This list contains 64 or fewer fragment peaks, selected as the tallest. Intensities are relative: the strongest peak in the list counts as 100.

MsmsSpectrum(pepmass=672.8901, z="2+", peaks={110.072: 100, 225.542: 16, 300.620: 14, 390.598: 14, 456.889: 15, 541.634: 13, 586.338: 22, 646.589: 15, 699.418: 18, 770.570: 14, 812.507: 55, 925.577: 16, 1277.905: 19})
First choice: (+229.16)-LQDLLLHYT
Posterior probability: 98%
PTMs: a TMT 6/10/11-plex tag on the N-terminus | Formula: C60[13C]4H102N13[15N]O17 | Matched intensity: 64% | Backbone bonds with an ion: 4 of 8 | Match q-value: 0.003 | Species: Homo sapiens | Specificity: one end was not made by the enzyme | Order not fixed by the main ion series: L1-D3, H7-T9
Peaks accounted for: 586.338 is b3 +(+229.16)-LQD; 699.418 is b4 +L; 812.507 is b5 +L; 925.577 is b6 +L; 110.072 is Imm-H

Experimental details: The origin of the sample is Homo sapiens. Digestion protease: trypsin.